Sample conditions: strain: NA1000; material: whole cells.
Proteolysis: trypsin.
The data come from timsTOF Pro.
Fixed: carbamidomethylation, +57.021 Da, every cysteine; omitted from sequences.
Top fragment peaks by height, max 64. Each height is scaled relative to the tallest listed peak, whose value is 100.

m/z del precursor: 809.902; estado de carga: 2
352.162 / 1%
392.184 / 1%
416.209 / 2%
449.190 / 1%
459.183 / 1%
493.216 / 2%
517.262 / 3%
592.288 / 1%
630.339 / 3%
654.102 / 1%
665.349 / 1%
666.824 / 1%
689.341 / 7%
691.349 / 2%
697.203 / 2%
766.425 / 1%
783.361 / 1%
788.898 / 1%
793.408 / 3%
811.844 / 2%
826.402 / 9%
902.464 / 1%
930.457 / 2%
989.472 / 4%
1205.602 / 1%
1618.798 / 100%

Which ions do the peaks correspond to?
493.216 = y4; 592.288 = y5; 689.341 = y6; 826.402 = y7; 989.472 = y8; 666.824 = y11^2+; 416.209 = b4; 517.262 = b5; 630.339 = b6; 793.408 = b7; 930.457 = b8; 1618.798 = p

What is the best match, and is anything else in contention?
SKAETIYHPVGTCR
ID confidence: very high
Close rivals: n/a